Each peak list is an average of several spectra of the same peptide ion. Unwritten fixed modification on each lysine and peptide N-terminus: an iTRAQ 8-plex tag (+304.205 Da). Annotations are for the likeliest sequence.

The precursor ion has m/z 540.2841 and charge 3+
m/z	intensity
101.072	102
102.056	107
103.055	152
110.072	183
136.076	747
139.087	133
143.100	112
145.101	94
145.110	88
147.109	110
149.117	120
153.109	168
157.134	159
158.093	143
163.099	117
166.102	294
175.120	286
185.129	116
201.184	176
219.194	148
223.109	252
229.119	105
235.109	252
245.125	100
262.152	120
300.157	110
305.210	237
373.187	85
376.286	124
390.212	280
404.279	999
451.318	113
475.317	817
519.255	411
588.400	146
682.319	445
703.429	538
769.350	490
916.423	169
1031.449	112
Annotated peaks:
mz,ion
175.12,y1 +R
262.15,y2 +S
390.21,y3 +Q
519.26,y4 +E
682.32,y5 +Y
769.35,y6 +S
916.42,y7 +F
1031.45,y8 +D
404.28,b1 +V
475.32,b2 +A
588.40,b3 +L
703.43,b4 +D
158.09,y1-NH3
245.13,y2-NH3
373.19,y3-NH3
376.29,a1
157.13,internal AL-CO
185.13,internal AL
229.12,internal LD
235.11,internal FS
300.16,internal ALD
101.07,imm. Q
102.06,imm. E
136.08,imm. Y
305.21,whole tag
Candidate: VALDFSYEQSR - 0.99
Chemical formula: C65[13C]7H111N18[15N]O23
Intensity explained: 76%
Bond coverage: 10 of 10
Protein match: Outer membrane protein X (ompX, P0A917)
Position in protein: 144-154
Taxon: Escherichia coli
Residues the ladder does not order: none

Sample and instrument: Sampled organism(s): Escherichia coli. Precursor fragmentation: HCD.